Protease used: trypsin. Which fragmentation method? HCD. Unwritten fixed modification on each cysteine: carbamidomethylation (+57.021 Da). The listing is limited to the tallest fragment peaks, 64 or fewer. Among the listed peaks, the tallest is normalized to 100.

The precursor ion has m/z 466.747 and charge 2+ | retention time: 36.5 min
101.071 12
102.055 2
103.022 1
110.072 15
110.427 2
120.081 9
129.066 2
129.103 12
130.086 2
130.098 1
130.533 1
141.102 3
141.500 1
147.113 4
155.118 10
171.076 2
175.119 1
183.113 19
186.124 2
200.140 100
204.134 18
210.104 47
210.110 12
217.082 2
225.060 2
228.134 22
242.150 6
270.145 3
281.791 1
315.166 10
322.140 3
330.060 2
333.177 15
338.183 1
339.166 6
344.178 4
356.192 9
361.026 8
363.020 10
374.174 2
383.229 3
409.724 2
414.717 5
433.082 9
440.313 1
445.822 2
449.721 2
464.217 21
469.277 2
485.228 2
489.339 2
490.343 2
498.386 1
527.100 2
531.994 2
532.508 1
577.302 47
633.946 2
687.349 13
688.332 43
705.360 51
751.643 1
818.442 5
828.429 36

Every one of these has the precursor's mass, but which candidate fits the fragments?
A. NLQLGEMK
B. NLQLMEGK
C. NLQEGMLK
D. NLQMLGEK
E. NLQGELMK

Selected: B, NLQLMEGK.

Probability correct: 99%
Explained peaks: 101.071 Imm-Q; 102.055 Imm-E; 129.103 y1-H2O; 130.086 y1-NH3; 147.113 y1; 186.124 y2-H2O; 200.140 a2; 204.134 y2; 228.134 b2; 242.150 int(LQ); 315.166 y3-H2O; 333.177 y3; 338.183 b3-H2O; 339.166 b3-NH3; 344.178 y6-H2O++; 356.192 b3; 374.174 int(LME); 409.724 y7++; 464.217 y4; 469.277 b4; 577.302 y5; 687.349 y6-H2O; 688.332 y6-NH3; 705.360 y6; 818.442 y7